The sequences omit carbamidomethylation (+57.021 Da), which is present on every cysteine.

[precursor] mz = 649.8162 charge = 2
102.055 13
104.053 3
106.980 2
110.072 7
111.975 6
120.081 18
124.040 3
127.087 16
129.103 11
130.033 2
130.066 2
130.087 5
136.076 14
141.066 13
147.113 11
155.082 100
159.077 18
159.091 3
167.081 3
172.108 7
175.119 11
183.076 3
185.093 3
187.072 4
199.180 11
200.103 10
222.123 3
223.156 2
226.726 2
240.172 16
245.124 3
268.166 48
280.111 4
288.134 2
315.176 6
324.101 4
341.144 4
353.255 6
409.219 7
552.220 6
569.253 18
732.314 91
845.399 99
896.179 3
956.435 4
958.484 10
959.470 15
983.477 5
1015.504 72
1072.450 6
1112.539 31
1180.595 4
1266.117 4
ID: GEPGIIYCFSR, firm
Mods: only the fixed ones
Calculated mass: 1297.6125 Da
Mass error: +4.1 ppm
Intensity explained: 72%
Cleavages seen: 8 of 10
Observed mass: 1297.618 Da
Order not fixed by the main ion series: G1-E2, F9-S10
Annotated peaks: 102.055 -> E immonium | 120.081 -> F immonium | 127.087 -> int(PG-CO) | 136.076 -> Y immonium | 155.082 -> int(PG) | 159.077 -> a2 | 175.119 -> y1 | 187.072 -> b2 | 245.124 -> y2-NH3 | 268.166 -> int(PGI) | 324.101 -> int(YC) | 341.144 -> b4 | 409.219 -> y3 | 552.220 -> y4-NH3 | 569.253 -> y4 | 732.314 -> y5 | 845.399 -> y6 | 958.484 -> y7 | 1015.504 -> y8

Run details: The enzyme used for digestion was trypsin. Measured on Q Exactive.